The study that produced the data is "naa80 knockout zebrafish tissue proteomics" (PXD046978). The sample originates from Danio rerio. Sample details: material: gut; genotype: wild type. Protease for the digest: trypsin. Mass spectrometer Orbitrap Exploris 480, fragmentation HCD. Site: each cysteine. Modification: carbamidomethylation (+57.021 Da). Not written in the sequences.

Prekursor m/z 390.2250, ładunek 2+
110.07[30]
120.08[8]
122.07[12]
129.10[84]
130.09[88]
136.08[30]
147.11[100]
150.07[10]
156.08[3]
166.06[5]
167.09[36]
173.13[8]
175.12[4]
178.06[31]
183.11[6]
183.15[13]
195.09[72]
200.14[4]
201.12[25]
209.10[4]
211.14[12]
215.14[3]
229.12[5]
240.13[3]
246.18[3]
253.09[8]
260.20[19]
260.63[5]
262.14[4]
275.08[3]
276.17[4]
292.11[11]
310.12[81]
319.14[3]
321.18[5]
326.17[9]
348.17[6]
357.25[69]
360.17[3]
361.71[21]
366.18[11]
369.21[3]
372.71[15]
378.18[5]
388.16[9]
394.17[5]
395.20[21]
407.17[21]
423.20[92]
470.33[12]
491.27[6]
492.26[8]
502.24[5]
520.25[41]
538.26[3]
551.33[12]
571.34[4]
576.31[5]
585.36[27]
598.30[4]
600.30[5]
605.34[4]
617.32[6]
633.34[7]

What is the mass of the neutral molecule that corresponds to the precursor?
The neutral mass is 778.435 Da, from (m/z − 1.00728) × 2.

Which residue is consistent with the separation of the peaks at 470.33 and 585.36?
The step is 115.03; aspartate (D) has residue mass 115.03 and matches it.

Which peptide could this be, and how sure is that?
1) GHDIPLK (confidence 99%)

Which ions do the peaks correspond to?
147.11 is y1, 260.20 is y2, 357.25 is y3, 470.33 is y4, 585.36 is y5, 361.71 is y6^2, 195.09 is b2, 310.12 is b3, 423.20 is b4, 520.25 is b5, 260.63 is b5^2, 633.34 is b6, 129.10 is y1-H2O, 130.09 is y1-NH3, 292.11 is b3-H2O, 502.24 is b5-H2O, 167.09 is a2, 395.20 is a4, 492.26 is a5, 605.34 is a6, 183.15 is internal IP-CO, 201.12 is internal DI-CO, 211.14 is internal IP, 229.12 is internal DI, 253.09 is internal HD, 326.17 is internal DIP, 366.18 is internal HDI, 110.07 is imm H

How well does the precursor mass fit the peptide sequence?
Calculated m/z: 390.2241; error: +2.2 ppm.